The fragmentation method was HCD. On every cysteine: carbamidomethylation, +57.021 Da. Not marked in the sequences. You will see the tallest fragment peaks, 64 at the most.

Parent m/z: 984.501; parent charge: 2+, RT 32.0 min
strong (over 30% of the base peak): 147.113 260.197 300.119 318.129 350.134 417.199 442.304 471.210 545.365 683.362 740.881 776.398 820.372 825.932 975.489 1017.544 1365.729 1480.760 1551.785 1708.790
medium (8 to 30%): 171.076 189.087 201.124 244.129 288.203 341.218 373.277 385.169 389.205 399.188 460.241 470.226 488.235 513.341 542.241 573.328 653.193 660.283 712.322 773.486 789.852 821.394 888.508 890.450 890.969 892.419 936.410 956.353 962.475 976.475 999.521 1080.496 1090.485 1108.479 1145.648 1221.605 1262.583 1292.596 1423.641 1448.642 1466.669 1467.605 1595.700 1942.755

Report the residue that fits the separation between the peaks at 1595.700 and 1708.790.
Measured gap 113.090 versus residue mass 113.084: a match to leucine or isoleucine (L/I).

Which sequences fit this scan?
1. STEVAN(deam)GYKEDIDTALLK, probability 0.90

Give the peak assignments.
318.129 -> b3, 1480.760 -> y13, 300.119 -> b3-H2O, 1551.785 -> y14, 975.489 -> precursor-H2O++, 776.398 -> y14++, 740.881 -> y13++, 260.197 -> y2, 417.199 -> b4, 545.365 -> y5, 825.932 -> y15++, 1365.729 -> y12, 147.113 -> y1, 683.362 -> y12++, 1708.790 -> b16, 1017.544 -> y9, 890.450 -> y16++, 1595.700 -> b15, 171.076 -> b2-H2O, 373.277 -> y3, 488.235 -> b5, 1145.648 -> y10, 789.852 -> b15-NH3++, 888.508 -> y8, 1423.641 -> b13, 189.087 -> b2, 399.188 -> b4-H2O, 573.328 -> y10++, 460.241 -> a5, 470.226 -> b5-H2O, 1080.496 -> b10, 660.283 -> b7, 389.205 -> a4, 773.486 -> y7, 999.521 -> y9-H2O, 712.322 -> b13++

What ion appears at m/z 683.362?
m/z 683.362 = y12++; the last 12 residues (GYKEDIDTALLK), charge 2+.

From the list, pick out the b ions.
b2, b3, b4, b5, b7, b10, b13, b15 and b16.

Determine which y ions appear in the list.
y1, y2, y3, y5, y7, y8, y9, y10, y12, y13, y14, y15 and y16.